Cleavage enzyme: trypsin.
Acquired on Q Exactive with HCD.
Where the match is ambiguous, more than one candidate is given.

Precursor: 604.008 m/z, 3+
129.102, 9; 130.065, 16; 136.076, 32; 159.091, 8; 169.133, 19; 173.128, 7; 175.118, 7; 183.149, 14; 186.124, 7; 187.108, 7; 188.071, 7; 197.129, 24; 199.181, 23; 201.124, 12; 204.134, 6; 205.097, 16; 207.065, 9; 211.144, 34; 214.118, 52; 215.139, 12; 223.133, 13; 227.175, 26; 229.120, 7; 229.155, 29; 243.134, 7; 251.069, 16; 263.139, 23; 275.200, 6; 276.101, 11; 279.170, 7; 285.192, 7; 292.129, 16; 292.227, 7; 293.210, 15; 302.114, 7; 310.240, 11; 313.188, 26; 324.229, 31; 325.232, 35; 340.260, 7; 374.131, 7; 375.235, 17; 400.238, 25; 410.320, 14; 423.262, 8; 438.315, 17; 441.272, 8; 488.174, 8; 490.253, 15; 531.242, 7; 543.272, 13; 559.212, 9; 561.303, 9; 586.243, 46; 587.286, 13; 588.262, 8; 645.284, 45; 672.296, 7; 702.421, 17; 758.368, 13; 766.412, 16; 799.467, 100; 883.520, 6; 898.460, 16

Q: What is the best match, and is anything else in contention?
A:
1. LLIANSGNDLPVIDLSR (99%)

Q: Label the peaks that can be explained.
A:
* 175.118 = y1
* 375.235 = y3
* 490.253 = y4
* 702.421 = y6
* 799.467 = y7
* 400.238 = y7²⁺
* 227.175 = b2
* 340.260 = b3
* 898.460 = b9
* 766.412 = b8-NH3
* 199.181 = a2
* 374.131 = int SGND
* 441.272 = int VIDL
Another precursor seems to contribute: ELELAGFQYLGGPDDGK (3+, m/z 603.63): y2 204.134, b2 243.134, y5 531.242, y6 588.262, y7 645.284, y8 758.368